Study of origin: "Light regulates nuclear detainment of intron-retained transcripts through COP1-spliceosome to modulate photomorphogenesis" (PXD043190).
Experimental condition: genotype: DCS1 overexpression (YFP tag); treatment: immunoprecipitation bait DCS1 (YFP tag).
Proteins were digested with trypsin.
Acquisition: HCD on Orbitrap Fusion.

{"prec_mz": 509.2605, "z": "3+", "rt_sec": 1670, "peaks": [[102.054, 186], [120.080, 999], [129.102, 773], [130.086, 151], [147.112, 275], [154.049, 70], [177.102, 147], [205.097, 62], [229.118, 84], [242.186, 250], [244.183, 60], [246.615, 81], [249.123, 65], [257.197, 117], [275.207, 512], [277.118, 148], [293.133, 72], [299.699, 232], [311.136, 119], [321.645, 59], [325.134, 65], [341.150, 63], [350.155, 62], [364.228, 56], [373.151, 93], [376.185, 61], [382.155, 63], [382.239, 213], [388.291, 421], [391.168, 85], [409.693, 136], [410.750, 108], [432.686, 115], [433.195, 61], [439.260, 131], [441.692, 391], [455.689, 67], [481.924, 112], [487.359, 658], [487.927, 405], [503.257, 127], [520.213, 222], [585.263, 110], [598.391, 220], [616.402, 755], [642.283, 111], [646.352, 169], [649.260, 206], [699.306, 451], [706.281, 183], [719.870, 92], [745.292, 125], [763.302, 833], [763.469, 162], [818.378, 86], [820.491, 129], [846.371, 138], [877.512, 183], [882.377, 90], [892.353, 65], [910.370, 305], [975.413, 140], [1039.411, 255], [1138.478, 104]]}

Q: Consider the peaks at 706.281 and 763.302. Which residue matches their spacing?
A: The spacing of 57.021 matches glycine (G), whose residue mass is 57.021.

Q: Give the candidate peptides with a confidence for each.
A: SM[Oxidation]REEGGFEVIKK (very strong)

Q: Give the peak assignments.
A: y1+ 147.11; y2+ 275.21; y3+ 388.29; y4+ 487.36; y4++ 244.18; y5+ 616.40; y6+ 763.47; y6++ 382.24; y7+ 820.49; y7++ 410.75; y8+ 877.51; y8++ 439.26; y11++ 646.35; y12++ 719.87; b4+ 520.21; b5+ 649.26; b5++ 325.13; b6+ 706.28; b7+ 763.30; b7++ 382.16; b8+ 910.37; b8++ 455.69; b9+ 1039.41; b10+ 1138.48; y1-H2O+ 129.10; y1-NH3+ 130.09; y2-H2O+ 257.20; y5-H2O+ 598.39; y5-H2O++ 299.70; b5-CH4SO+ 585.26; b6-CH4SO+ 642.28; b7-CH4SO+ 699.31; b7-H2O+ 745.29; b7-H2O++ 373.15; b8-CH4SO+ 846.37; b8-H2O+ 892.35; b9-CH4SO+ 975.41; a8+ 882.38; prec-CH4SO+++ 487.93; prec-H2O+++ 503.26; int GF-CO 177.10; int GF 205.10; int EV 229.12; int IK 242.19; int FE-CO 249.12; int FE 277.12; int FEV 376.19; E immonium 102.05; F immonium 120.08

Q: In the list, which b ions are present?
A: b4, b5, b6, b7, b8, b9 and b10.

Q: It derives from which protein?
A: Glutamine synthetase, chloroplastic/mitochondrial (GLN2, Q43127), residues 314 to 326 (other genes whose proteins hold it: 2).